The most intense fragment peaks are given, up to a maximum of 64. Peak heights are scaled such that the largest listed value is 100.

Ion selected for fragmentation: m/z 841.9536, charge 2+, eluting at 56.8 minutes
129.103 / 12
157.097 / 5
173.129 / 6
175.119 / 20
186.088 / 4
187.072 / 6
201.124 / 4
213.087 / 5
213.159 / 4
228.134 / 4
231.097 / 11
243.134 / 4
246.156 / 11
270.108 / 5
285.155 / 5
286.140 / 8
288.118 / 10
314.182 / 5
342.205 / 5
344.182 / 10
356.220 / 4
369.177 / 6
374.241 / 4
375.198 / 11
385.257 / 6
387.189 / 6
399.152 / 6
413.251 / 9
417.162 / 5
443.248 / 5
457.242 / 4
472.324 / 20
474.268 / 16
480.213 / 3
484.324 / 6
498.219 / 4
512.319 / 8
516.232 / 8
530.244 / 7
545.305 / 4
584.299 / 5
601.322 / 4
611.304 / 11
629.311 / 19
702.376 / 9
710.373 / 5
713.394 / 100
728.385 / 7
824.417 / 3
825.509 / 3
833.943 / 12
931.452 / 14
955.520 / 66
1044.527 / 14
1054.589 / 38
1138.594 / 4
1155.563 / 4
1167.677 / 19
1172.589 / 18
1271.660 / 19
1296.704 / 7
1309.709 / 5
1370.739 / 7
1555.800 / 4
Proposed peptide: VGETELVLEPAAPTTR [almost certain, 99%]
Mods: none
Elemental formula: C73H123N19O26
Bond coverage: 10 of 15
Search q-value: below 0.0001
Protein match: Sigma-54 dependent transcriptional regulator, Fis family (MXAN_2501, Q1D9F3)
Location: 207-222
Order not shown by the fragments: V1-G2, L8-E9, P10-A11, P13-T15
Fragment annotation:
| m/z | ion |
|---|---|
| 129.103 | a2 |
| 157.097 | b2 |
| 175.119 | y1 |
| 187.072 | internal GE |
| 213.087 | internal ET-H2O |
| 213.159 | internal LV |
| 231.097 | internal ET |
| 243.134 | internal EL |
| 270.108 | internal GET-H2O |
| 286.140 | b3 |
| 288.118 | internal GET |
| 342.205 | internal ELV |
| 344.182 | internal TEL |
| 369.177 | b4-H2O |
| 387.189 | b4 |
| 417.162 | internal GETE |
| 443.248 | internal TELV |
| 457.242 | y4-NH3 |
| 474.268 | y4 |
| 498.219 | b5-H2O |
| 516.232 | b5 |
| 545.305 | y5 |
| 601.322 | a6 |
| 611.304 | b6-H2O |
| 629.311 | b6 |
| 710.373 | b7-H2O |
| 713.394 | y7 |
| 728.385 | b7 |
| 955.520 | y9 |
| 1054.589 | y10 |
| 1138.594 | b11 |
| 1167.677 | y11 |
| 1296.704 | y12 |

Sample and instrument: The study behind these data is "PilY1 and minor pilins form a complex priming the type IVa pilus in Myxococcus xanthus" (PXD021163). The specimen is from Myxococcus xanthus DK 1622. Sample conditions: strain: DK1622 derivative. The protease used was trypsin. Tandem mass spectra were obtained on Q Exactive.